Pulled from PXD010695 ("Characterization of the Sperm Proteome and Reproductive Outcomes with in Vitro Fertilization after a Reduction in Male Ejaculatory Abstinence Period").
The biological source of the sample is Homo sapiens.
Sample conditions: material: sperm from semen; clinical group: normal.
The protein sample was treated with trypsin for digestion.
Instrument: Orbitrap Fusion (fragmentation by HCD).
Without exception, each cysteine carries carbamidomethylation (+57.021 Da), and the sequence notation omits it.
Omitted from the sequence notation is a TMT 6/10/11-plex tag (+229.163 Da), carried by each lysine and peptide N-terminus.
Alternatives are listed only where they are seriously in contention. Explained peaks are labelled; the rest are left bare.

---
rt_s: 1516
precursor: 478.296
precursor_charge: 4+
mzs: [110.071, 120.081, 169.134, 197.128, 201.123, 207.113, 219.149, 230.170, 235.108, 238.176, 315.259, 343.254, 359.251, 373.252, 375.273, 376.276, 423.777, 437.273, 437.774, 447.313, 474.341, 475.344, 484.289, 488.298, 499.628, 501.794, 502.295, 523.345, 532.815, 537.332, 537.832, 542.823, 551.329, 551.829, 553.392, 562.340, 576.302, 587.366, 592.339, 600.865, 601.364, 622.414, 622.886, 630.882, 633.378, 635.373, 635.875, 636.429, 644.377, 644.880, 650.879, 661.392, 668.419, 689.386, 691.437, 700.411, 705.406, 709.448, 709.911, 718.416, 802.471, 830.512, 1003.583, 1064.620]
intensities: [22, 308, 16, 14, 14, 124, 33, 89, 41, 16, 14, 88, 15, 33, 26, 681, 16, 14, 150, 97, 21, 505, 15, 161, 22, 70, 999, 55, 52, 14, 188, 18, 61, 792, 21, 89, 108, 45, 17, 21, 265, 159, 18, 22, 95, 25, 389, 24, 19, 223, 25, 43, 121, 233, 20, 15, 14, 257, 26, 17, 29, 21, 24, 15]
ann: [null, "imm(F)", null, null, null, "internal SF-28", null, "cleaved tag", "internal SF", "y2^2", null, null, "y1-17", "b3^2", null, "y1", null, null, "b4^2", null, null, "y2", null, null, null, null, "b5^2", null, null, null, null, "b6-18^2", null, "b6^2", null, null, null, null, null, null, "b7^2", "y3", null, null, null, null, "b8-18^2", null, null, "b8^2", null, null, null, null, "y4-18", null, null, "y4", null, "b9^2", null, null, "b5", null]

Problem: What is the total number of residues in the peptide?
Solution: Its length is 11 residues.

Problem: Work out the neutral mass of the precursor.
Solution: A neutral mass of 1909.155 Da follows from (m/z − 1.00728) × 4.

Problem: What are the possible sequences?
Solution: SKAEEVVSFVK
Certainty: 99%
Likely co-fragmented peptide: LPLDINPVVHPHGHIFK, charge 5, m/z 479.09; its peaks: 523.35 is y2, 553.39 is b3, 636.43 is y3, 668.42 is b4, 830.51 is y5, 1064.62 is y7